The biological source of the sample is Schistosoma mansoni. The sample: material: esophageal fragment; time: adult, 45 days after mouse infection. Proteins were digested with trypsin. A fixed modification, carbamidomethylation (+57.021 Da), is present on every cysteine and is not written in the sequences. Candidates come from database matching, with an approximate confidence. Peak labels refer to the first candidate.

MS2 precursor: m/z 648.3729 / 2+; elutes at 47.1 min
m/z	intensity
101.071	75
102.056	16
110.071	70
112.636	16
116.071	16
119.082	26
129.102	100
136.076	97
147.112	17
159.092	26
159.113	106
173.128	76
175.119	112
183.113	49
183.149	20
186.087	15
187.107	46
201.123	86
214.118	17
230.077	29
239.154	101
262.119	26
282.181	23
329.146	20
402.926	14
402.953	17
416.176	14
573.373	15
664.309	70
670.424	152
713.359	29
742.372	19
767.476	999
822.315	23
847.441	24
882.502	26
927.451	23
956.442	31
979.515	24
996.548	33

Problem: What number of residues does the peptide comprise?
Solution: Residue count: 12.

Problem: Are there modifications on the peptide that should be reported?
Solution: Nope.

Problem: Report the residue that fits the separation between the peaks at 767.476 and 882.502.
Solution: The distance between the peaks is 115.026, which fits the residue mass of aspartate (D), 115.027.

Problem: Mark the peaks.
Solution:
mz,ion
159.113,int SV-28
173.128,a2
175.119,y1
183.113,b2-18
187.107,int SV
201.123,b2
214.118,int VN
230.077,int ND
282.181,b3-18
329.146,int VND
416.176,int SVND
573.373,y5
670.424,y6
767.476,y7
882.502,y8
979.515,y9-17
996.548,y9

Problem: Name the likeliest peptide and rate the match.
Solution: ISVNDPPIATIR (very strong)